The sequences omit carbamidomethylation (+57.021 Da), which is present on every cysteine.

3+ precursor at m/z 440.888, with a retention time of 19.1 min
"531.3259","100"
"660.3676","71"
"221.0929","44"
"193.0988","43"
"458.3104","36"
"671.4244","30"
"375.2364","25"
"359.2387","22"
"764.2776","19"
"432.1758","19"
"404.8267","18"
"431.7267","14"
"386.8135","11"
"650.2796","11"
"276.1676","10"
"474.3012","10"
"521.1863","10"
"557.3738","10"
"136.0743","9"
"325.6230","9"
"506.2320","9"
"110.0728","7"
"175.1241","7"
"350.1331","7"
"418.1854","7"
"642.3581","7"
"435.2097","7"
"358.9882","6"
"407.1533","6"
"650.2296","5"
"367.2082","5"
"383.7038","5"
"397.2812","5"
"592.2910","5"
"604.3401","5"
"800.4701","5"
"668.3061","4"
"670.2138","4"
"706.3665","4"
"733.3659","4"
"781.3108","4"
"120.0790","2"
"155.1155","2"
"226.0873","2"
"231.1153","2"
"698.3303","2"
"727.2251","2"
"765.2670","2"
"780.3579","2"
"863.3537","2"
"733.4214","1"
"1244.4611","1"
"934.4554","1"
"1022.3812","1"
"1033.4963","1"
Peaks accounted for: y3 +AIR (359.2387); y4 +V (458.3104); y5 +V (557.3738); y6 +N (671.4244); y7 +E (800.4701); y10++ +MDH (592.2910); b4 (521.1863); b5 +E (650.2296); b5++ (325.6230); b6 +N (764.2776); b7 +V (863.3537); b7++ (432.1758); p-NH3+++ (435.2097); Imm-H (110.0728)
Shortlist:
1) HMDHENVVAIR, high, 99%
Modifications: none
Monoisotopic mass: 1319.6405 Da
Explained intensity: 28%
Backbone bonds with an ion: 6 of 10
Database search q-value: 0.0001
Order not shown by the fragments: M2-H4, A9-R11
Likely interfering peptide: GYEGVVTR, charge 2, m/z 440.73; its peaks: b2 (221.0929); y2 (276.1676); b3 (350.1331); y3 (375.2364); b4 (407.1533); y4 (474.3012); y5 (531.3259); y6 (660.3676)

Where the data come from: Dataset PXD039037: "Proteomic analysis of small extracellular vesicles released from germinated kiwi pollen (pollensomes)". Sampled organism(s): Actinidia chinensis. Recorded for this sample: material: extracellular vesicles from pollen; treatment: germinated pollen; medium: germination medium (10% sucrose, boric acid, calcium nitrate). Enzyme used for proteolysis: trypsin. The spectra were recorded on TripleTOF 6600.